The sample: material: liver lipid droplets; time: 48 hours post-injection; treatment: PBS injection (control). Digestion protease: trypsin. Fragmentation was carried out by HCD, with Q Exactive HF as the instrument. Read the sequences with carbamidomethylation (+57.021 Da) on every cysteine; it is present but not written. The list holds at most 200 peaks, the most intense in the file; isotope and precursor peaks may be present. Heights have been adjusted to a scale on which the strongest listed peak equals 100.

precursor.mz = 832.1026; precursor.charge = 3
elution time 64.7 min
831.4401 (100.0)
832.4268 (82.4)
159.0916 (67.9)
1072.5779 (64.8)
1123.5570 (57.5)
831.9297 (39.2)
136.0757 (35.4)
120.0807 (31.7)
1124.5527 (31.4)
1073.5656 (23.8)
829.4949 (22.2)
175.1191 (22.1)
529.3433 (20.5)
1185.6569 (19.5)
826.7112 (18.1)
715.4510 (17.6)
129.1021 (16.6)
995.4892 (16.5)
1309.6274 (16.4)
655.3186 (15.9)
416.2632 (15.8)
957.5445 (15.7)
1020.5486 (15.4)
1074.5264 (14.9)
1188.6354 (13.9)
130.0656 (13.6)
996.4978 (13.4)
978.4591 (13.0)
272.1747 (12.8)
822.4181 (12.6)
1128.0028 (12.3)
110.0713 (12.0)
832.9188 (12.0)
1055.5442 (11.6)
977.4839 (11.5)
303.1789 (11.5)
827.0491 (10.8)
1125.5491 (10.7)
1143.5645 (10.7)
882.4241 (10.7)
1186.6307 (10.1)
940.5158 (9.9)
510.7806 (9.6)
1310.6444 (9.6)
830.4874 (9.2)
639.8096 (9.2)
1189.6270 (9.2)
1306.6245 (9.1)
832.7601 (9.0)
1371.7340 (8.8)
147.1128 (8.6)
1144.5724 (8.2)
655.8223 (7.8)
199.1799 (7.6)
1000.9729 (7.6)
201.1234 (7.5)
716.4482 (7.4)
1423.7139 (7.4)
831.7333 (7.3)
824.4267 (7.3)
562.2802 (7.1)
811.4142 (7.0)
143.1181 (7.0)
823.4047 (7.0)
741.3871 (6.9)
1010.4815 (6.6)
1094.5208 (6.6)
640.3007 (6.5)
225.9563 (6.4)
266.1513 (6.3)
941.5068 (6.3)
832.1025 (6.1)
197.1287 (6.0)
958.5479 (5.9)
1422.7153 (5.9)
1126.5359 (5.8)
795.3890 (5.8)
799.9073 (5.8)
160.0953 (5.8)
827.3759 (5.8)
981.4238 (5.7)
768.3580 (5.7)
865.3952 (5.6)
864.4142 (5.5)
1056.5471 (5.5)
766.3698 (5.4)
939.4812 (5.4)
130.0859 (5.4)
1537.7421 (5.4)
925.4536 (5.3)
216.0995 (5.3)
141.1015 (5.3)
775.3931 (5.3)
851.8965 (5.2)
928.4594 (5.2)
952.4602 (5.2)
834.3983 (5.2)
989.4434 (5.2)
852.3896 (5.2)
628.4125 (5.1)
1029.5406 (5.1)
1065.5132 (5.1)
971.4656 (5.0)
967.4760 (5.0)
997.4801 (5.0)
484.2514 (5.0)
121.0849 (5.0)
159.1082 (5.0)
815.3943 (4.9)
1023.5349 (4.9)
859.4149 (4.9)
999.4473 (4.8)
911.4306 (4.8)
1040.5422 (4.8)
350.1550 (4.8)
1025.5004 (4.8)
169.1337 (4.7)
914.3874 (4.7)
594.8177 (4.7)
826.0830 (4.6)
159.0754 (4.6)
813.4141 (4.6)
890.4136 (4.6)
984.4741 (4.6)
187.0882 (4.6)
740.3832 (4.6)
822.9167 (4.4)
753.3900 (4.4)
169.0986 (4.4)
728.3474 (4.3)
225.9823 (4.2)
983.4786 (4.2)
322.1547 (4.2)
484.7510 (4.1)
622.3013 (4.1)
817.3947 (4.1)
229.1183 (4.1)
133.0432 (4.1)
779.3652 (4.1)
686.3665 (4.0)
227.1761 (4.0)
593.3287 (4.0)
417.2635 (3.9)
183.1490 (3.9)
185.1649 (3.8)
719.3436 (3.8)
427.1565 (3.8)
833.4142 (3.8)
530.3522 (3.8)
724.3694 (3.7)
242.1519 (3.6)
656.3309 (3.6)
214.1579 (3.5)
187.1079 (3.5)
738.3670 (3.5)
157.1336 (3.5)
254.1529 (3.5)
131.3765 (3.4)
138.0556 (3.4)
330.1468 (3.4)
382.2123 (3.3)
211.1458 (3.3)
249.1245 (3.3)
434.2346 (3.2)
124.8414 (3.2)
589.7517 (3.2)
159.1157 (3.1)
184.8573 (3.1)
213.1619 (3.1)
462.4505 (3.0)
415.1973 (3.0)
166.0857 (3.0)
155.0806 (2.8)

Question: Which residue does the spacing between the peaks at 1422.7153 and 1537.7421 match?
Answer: The observed gap, 115.0268, agrees with the residue mass of aspartate (D), 115.0269.

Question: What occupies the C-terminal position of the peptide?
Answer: Arginine, symbol R.

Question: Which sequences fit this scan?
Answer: ILNAHMDSLQWIDQNSVLLQR (prob. 99%)

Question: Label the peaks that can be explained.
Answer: 159.0916: immonium W; 1072.5779: y9; 1123.5570: b10; 1124.5527: b10 M+1; 829.4949: y7; 175.1191: y1; 529.3433: y4; 1185.6569: y10; 715.4510: y6; 995.4892: b9; 1309.6274: b11; 655.3186: b11^2; 416.2632: y3; 957.5445: y8; 978.4591: b9-NH3; 110.0713: immonium H; 1055.5442: y9-NH3; 977.4839: b9-H2O; 303.1789: y2; 1125.5491: b10 M+2; 882.4241: b8; 940.5158: y8-NH3; 1371.7340: y11; 655.8223: b11^2 M+1; 199.1799: a2; 201.1234: internal SL; 716.4482: y6 M+1; 1423.7139: b12 M+1; 562.2802: b10^2; 741.3871: y12-H2O^2; 266.1513: b5-H2O^2; 832.1025: prec^3; 958.5479: y8 M+1; 1422.7153: b12; 795.3890: b7; 160.0953: immonium W M+1; 865.3952: b8-NH3; 864.4142: b8-H2O; 1056.5471: y9-NH3 M+1; 1537.7421: b13; 628.4125: y5; 826.0830: prec-H2O^3; 890.4136: b15^2; 169.0986: internal SV-H2O; 983.4786: b17^2; 229.1183: internal ID; 686.3665: y11^2; 227.1761: b2; 593.3287: y10^2; 417.2635: y3 M+1; 187.1079: internal SV; 415.1973: internal WID
Probable second peptide in the scan: NTLICHVTGFYPAPVQVYWTK/3 at m/z 832.09, with 147.1128: y1; 216.0995: b2; 824.4267: y6; 996.4978: b9; 1020.5486: y8; 1143.5645: b10; 1188.6354: y10; 1306.6245: b11